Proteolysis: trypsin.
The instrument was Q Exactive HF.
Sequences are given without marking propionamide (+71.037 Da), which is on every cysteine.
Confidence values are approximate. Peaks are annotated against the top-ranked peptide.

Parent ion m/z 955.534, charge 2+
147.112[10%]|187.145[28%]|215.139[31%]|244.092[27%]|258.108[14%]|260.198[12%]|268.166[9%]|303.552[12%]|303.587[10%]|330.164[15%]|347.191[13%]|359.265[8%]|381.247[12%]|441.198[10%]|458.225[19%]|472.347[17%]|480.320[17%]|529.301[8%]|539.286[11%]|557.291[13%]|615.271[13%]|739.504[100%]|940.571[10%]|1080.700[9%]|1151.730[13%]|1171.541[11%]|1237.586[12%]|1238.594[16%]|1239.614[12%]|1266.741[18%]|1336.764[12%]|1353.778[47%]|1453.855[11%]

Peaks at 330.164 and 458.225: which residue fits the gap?
Observed difference: 128.061. Matching residue: glutamine (Q). Residue mass: 128.059.

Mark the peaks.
[(739.504, "y7"), (1353.778, "y13"), (215.139, "b2"), (187.145, "a2"), (244.092, "DQ internal"), (458.225, "b4"), (1266.741, "y12"), (480.320, "PGLLV internal"), (472.347, "y4"), (330.164, "b3"), (557.291, "b5"), (1151.730, "y11"), (1336.764, "y13-NH3"), (381.247, "IPGL internal"), (260.198, "y2"), (1171.541, "b11"), (539.286, "b5-H2O"), (441.198, "b4-NH3"), (147.112, "y1"), (268.166, "IPG internal"), (529.301, "a5"), (359.265, "y3")]

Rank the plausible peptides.
- TLDQVSDANNIPGLLVLK (99%)